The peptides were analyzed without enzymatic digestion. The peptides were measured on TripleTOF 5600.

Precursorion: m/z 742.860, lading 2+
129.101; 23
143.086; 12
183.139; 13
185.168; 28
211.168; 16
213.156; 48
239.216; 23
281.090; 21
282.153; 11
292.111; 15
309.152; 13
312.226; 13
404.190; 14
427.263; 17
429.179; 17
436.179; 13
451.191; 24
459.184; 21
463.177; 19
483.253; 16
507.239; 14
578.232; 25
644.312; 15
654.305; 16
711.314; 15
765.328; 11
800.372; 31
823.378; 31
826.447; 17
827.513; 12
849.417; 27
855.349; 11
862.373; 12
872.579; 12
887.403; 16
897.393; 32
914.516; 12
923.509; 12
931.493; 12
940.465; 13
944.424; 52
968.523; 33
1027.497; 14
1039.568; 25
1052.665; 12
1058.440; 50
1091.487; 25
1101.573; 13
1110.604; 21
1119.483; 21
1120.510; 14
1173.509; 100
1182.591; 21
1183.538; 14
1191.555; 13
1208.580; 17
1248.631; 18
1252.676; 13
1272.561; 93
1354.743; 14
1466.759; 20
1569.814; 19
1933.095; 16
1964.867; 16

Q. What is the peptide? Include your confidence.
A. LVVDNGSGM(ox)CKAGFA (confidence 0.99)

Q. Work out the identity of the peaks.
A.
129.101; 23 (?)
143.086; 12 (?)
183.139; 13 (?)
185.168; 28 (a2)
211.168; 16 (?)
213.156; 48 (b2)
239.216; 23 (?)
281.090; 21 (?)
282.153; 11 (?)
292.111; 15 (?)
309.152; 13 (?)
312.226; 13 (b3)
404.190; 14 (?)
427.263; 17 (b4)
429.179; 17 (?)
436.179; 13 (int(GM(ox)CK))
451.191; 24 (?)
459.184; 21 (?)
463.177; 19 (?)
483.253; 16 (?)
507.239; 14 (?)
578.232; 25 (y12-H2O 2+)
644.312; 15 (?)
654.305; 16 (?)
711.314; 15 (?)
765.328; 11 (?)
800.372; 31 (y8)
823.378; 31 (?)
826.447; 17 (?)
827.513; 12 (?)
849.417; 27 (?)
855.349; 11 (?)
862.373; 12 (?)
872.579; 12 (?)
887.403; 16 (y9)
897.393; 32 (?)
914.516; 12 (?)
923.509; 12 (?)
931.493; 12 (?)
940.465; 13 (?)
944.424; 52 (y10)
968.523; 33 (?)
1027.497; 14 (?)
1039.568; 25 (?)
1052.665; 12 (?)
1058.440; 50 (y11)
1091.487; 25 (?)
1101.573; 13 (?)
1110.604; 21 (?)
1119.483; 21 (?)
1120.510; 14 (b11)
1173.509; 100 (y12)
1182.591; 21 (?)
1183.538; 14 (?)
1191.555; 13 (b12)
1208.580; 17 (?)
1248.631; 18 (b13)
1252.676; 13 (?)
1272.561; 93 (y13)
1354.743; 14 (?)
1466.759; 20 (?)
1569.814; 19 (?)
1933.095; 16 (?)
1964.867; 16 (?)

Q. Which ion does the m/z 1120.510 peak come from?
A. The annotation at m/z 1120.510 is b11, which stands for the first 11 residues (LVVDNGSGMCK), charge 1+.

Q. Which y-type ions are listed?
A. y8, y9, y10, y11, y12 and y13.